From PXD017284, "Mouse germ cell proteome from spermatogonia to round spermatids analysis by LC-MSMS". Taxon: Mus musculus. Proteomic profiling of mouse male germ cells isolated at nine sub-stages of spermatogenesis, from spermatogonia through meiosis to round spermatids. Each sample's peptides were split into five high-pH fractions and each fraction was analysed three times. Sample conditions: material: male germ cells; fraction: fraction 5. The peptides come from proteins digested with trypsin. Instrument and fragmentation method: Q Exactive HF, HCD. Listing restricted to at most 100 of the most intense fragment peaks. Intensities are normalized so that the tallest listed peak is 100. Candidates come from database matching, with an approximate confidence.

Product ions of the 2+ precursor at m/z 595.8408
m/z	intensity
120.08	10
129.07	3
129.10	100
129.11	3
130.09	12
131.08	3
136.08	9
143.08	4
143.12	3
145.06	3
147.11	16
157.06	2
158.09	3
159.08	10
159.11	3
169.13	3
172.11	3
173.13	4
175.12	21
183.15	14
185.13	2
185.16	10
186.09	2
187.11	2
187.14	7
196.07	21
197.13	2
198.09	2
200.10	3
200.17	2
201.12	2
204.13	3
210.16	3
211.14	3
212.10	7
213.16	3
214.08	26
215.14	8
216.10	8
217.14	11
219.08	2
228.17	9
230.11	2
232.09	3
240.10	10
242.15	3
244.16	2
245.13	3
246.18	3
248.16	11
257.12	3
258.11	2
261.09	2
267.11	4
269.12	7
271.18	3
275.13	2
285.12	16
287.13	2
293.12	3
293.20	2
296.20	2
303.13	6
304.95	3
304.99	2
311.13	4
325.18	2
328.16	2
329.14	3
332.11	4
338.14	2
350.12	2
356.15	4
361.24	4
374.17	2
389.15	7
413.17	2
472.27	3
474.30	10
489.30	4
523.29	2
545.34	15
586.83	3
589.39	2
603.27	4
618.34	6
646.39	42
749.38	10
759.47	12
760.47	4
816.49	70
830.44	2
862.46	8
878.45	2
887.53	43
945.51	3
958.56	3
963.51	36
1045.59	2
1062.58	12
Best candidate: KVTLMEQLTK
Confidence: 99%
Molecular formula: C52H95N13O16S
Precursor error: -5.9 ppm
Matched intensity: 31%
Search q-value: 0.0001
Source protein: Glucose 1,6-bisphosphate synthase (Pgm2l1, Q8CAA7)
Position in protein: 467-476
Species: Mus musculus
Neutral mass: 1189.667 Da
Fragment ions:
m/z 129.10: y1-H2O
m/z 130.09: y1-NH3
m/z 147.11: y1
m/z 200.17: a2
m/z 210.16: b2-H2O
m/z 211.14: b2-NH3
m/z 228.17: b2
m/z 248.16: y2
m/z 361.24: y3
m/z 489.30: y4
m/z 523.29: y9-NH3++
m/z 618.34: y5
m/z 749.38: y6
m/z 830.44: b7
m/z 862.46: y7
m/z 945.51: y8-H2O
m/z 963.51: y8
m/z 1062.58: y9